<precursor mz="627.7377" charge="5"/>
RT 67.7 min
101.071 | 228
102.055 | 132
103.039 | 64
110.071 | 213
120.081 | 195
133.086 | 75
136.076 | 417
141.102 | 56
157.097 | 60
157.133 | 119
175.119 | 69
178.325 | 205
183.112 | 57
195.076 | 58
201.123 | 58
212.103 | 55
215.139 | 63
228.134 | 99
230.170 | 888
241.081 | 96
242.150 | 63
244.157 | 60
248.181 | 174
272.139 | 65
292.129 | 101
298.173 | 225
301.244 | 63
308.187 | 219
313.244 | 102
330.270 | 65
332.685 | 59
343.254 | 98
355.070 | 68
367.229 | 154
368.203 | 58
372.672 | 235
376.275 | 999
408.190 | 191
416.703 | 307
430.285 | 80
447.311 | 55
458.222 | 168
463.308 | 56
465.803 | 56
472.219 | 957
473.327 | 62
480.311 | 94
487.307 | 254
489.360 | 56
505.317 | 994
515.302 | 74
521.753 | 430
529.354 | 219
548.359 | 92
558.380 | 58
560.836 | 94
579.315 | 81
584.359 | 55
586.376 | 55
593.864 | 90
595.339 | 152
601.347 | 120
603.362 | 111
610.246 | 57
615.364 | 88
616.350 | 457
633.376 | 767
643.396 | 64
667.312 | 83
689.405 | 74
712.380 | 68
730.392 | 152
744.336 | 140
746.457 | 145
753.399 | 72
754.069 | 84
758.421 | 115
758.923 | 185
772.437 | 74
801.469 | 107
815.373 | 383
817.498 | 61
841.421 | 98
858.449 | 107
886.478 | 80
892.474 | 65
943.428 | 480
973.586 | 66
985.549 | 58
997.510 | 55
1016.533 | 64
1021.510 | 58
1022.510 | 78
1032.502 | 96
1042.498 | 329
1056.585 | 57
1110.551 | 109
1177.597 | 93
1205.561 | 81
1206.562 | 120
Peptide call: (tmt)-HIDC(mmts)AQVYQNEK(tmt)EVGVALQEK(tmt) [99%]
Chemical formula: C128[13C]12H227N32[15N]3O41S2 | Share of listed intensity explained: 66% | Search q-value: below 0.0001 | From protein: Aldo-keto reductase family 1 member B1 (Akr1b1, P45376) | Location: 42-62 | Species: Mus musculus
Labelled peaks:
imm Q 101.071
imm E 102.055
imm H 110.071
imm Y 136.076
int VG 157.097
int QV 228.134
whole tag 230.170
int LQ 242.150
y2-H2O^2 244.157
int YQ 292.129
b3^2 298.173
y3-H2O^2 308.187
b1 367.229
b4^2 372.672
y1 376.275
b5^2 408.190
b6^2 472.219
b2 480.311
y2-H2O 487.307
y2 505.317
b7^2 521.753
int K(tmt)EV 586.376
b3 595.339
y9^2 601.347
y3-H2O 615.364
y3-NH3 616.350
y3 633.376
int K(tmt)EVG 643.396
b9^2 667.312
int NEK(tmt)E 730.392
b4 744.336
y4 746.457
b5 815.373
y5 817.498
b6 943.428
y7 973.586
b7 1042.498
b8 1205.561
b8 M+1 1206.562

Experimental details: Source organism: Mus musculus. Digestion was done with trypsin. The mass spectrometer used for acquisition was Orbitrap Fusion Lumos.